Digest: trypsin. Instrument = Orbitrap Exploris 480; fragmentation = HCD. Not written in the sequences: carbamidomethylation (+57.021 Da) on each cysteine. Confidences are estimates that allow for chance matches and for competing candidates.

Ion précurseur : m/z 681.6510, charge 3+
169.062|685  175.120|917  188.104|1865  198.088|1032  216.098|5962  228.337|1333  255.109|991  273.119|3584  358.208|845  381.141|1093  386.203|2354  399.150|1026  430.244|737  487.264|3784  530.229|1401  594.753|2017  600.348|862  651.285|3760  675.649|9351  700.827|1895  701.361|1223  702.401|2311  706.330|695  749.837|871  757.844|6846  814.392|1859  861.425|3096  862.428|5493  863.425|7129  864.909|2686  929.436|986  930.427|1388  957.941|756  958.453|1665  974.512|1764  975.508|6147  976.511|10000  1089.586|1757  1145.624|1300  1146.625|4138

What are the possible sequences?
#1 QGETLNVLETGYSRCCR [0.99]

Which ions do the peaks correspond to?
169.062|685[b2-NH3]  175.120|917[y1]  188.104|1865[unassigned]  198.088|1032[unassigned]  216.098|5962[unassigned]  228.337|1333[unassigned]  255.109|991[unassigned]  273.119|3584[unassigned]  358.208|845[unassigned]  381.141|1093[unassigned]  386.203|2354[unassigned]  399.150|1026[b4-NH3]  430.244|737[unassigned]  487.264|3784[unassigned]  530.229|1401[y8++]  594.753|2017[y9++]  600.348|862[unassigned]  651.285|3760[y4]  675.649|9351[prec-H2O+++]  700.827|1895[y11++]  701.361|1223[unassigned]  702.401|2311[unassigned]  706.330|695[unassigned]  749.837|871[unassigned]  757.844|6846[y12++]  814.392|1859[y13++]  861.425|3096[unassigned]  862.428|5493[unassigned]  863.425|7129[unassigned]  864.909|2686[y14++]  929.436|986[y15++]  930.427|1388[unassigned]  957.941|756[y16++]  958.453|1665[unassigned]  974.512|1764[unassigned]  975.508|6147[unassigned]  976.511|10000[unassigned]  1089.586|1757[unassigned]  1145.624|1300[unassigned]  1146.625|4138[unassigned]
Looks chimeric with: NTGIICTIGPASR (2+), giving 216.098 = b2 | 273.119 = b3 | 386.203 = b4 | 430.244 = y4 | 487.264 = y5 | 600.348 = y6 | 861.425 = y8 | 974.512 = y9